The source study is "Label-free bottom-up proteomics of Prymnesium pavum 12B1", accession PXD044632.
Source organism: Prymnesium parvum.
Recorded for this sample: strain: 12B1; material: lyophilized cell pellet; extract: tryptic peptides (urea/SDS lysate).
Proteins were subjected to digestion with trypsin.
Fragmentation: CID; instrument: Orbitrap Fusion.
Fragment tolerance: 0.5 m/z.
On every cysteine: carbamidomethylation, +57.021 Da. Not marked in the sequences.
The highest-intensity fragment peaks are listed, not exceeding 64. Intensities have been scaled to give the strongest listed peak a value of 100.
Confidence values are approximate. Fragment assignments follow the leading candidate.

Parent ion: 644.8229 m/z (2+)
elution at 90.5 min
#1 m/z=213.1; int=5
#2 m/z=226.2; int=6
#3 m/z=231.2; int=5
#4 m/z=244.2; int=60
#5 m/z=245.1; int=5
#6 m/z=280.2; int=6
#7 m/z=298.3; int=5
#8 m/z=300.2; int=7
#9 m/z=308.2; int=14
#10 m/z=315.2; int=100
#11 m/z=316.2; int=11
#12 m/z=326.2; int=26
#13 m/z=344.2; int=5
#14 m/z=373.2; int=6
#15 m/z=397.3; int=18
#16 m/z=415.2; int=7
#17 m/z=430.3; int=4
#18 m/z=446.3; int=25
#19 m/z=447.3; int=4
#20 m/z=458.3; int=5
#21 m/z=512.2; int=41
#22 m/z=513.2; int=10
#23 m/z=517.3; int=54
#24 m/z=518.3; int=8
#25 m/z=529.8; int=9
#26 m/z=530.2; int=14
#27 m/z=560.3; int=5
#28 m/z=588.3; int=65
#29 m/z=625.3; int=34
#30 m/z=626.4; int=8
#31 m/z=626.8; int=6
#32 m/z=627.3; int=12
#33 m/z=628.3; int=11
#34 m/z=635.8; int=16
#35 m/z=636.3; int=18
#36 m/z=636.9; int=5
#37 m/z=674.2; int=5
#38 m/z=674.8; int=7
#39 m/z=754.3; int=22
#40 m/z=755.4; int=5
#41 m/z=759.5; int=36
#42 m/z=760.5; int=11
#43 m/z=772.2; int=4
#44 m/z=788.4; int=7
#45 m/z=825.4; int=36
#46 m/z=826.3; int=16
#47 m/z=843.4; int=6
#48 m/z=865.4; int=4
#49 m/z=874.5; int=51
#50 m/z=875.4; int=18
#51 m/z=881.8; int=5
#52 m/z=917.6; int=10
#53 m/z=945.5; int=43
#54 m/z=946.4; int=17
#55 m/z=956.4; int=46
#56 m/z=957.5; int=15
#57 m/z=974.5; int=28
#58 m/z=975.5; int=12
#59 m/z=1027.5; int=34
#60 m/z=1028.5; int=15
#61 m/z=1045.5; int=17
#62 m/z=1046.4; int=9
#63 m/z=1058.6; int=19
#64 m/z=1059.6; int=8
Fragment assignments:
244.2 → y(2)
315.2 → y(3)
446.3 → y(4)
517.3 → y(5)
759.5 → y(7)
874.5 → y(8)
945.5 → y(9)
1058.6 → y(10)
529.8 → y(10)++
231.2 → b(2)
344.2 → b(3)
415.2 → b(4)
530.2 → b(5)
843.4 → b(8)
974.5 → b(9)
1045.5 → b(10)
226.2 → y(2)-H2O
298.3 → y(3)-NH3
213.1 → b(2)-H2O
326.2 → b(3)-H2O
397.3 → b(4)-H2O
512.2 → b(5)-H2O
625.3 → b(6)-H2O
754.3 → b(7)-H2O
825.4 → b(8)-H2O
956.4 → b(9)-H2O
1027.5 → b(10)-H2O
635.8 → p-H2O++
447.3 → y(4) M+1
513.2 → b(5)-H2O M+1
518.3 → y(5) M+1
626.4 → b(6)-H2O M+1
760.5 → y(7) M+1
826.3 → b(8)-H2O M+1
875.4 → y(8) M+1
946.4 → y(9) M+1
957.5 → b(9)-H2O M+1
975.5 → b(9) M+1
1028.5 → b(10)-H2O M+1
1046.4 → b(10) M+1
1059.6 → y(10) M+1
Rank 1: ETIADLEAMAPK, 99%
PTMs: none
Calculated mass: 1287.6381 Da
Precursor error: -5.3 ppm
Explained intensity: 80%
Observed mass: 1287.631 Da
Cleavage: one end was not made by the enzyme
Residues whose order the peaks leave open: E1-T2, L6-E7, P11-K12